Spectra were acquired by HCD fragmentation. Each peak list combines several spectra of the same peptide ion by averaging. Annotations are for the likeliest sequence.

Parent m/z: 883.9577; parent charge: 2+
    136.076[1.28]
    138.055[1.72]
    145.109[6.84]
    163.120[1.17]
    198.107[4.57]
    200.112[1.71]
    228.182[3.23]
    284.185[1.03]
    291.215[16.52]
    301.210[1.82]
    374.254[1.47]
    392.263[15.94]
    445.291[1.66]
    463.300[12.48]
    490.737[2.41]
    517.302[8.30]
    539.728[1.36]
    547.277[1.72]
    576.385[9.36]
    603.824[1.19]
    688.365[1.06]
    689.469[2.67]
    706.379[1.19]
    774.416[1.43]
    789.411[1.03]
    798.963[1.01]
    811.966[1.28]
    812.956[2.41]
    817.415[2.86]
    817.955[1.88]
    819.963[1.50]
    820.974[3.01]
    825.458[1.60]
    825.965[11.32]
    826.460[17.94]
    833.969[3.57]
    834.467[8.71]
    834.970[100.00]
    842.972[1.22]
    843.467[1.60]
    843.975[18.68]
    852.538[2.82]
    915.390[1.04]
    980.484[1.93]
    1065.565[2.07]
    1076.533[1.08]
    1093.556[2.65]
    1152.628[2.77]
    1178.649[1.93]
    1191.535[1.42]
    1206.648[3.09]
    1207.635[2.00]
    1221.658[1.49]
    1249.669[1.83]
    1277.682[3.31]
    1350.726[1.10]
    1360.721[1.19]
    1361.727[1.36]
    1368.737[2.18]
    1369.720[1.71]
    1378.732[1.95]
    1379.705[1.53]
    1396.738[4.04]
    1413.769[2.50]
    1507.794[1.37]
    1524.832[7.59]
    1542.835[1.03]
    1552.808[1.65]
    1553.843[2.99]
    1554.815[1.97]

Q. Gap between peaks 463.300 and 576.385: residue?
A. Gap: 113.085 | Match: leucine or isoleucine (L/I) | Residue mass: 113.084

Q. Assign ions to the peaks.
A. precursor-H3PO4++ at 834.970, y1 at 291.215, y2 at 392.263, y3 at 463.300, y4 at 576.385, b3-H3PO4 at 517.302, intact tag at 145.109, b10-H3PO4 at 1277.682, b9-H3PO4 at 1206.648, b6-H3PO4 at 817.415, y6 at 852.538, y5 at 689.469, b8-H3PO4 at 1093.556, b7-H3PO4++ at 490.737, y11-H3PO4 at 1368.737, b9-H3PO4 M+1 at 1207.635, b11-H3PO4 at 1378.732, b1 at 301.210, b8-H3PO4++ at 547.277, y11-H3PO4 M+1 at 1369.720, y3-H2O at 445.291, y10-H3PO4 at 1221.658, y2-H2O at 374.254, b8 at 1191.535, b7++ at 539.728, Imm-Y at 136.076, b9-H3PO4++ at 603.824, b5-H3PO4 at 688.365, b6 at 915.390

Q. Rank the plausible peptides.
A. (+144.10)-RFS(+79.97)GNEYILATK(+144.10) (0.99)

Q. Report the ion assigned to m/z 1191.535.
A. m/z 1191.535 is labelled b8, which refers to the first 8 residues (RFSGNEYI), charge 1+.

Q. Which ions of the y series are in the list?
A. y1, y2, y3, y4, y5 and y6.

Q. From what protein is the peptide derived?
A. High affinity cAMP-specific and IBMX-insensitive 3',5'-cyclic phosphodiesterase 8A (Pde8a, O88502), residues 450 to 461.